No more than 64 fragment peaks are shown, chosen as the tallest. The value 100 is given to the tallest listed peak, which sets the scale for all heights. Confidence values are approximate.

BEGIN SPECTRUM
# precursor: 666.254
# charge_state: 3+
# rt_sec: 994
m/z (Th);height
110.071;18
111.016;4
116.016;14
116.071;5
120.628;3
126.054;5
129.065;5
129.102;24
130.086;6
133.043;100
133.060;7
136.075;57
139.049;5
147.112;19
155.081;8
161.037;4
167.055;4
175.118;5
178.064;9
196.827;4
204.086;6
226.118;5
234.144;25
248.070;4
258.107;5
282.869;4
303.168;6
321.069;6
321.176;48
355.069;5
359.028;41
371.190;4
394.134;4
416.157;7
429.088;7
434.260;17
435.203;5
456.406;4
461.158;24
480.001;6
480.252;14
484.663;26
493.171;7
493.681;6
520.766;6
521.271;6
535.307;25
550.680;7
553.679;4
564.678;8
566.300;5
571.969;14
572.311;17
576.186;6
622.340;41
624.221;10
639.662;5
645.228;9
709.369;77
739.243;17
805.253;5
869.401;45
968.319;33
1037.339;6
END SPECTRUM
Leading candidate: YC[+57.0215]HYDGGDC[+57.0215]C[+57.0215]SSTLSSK [99%]
Calculated monoisotopic mass: 1995.7397 Da | Intensity explained: 70% | Protein match: Pappalysin-2 (PAPPA2, Q9BXP8) | Taxon: Homo sapiens
Ion assignments: 110.07 imm. H, 129.10 y1-H2O, 130.09 y1-NH3, 133.04 imm. C(cam), 136.08 imm. Y, 147.11 y1, 234.14 y2, 248.07 int(C[+57.0215]S), 303.17 y3-H2O, 321.07 int(C[+57.0215]C[+57.0215]), 321.18 y3, 416.16 int(HYD), 434.26 y4, 435.20 y8++, 461.16 b3, 484.66 b8++, 535.31 y5, 564.68 b9++, 576.19 int(C[+57.0215]HYD), 622.34 y6, 624.22 b4, 709.37 y7, 739.24 b5, 869.40 y8, 968.32 b8

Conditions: The material is from Homo sapiens. Recorded for this sample: material: urine; clinical group: healthy; extract: protein fraction (ultrafiltration retentate, digested); fraction: fraction 6; method: LC-MS/MS, Q Exactive. Ions fragmented via HCD.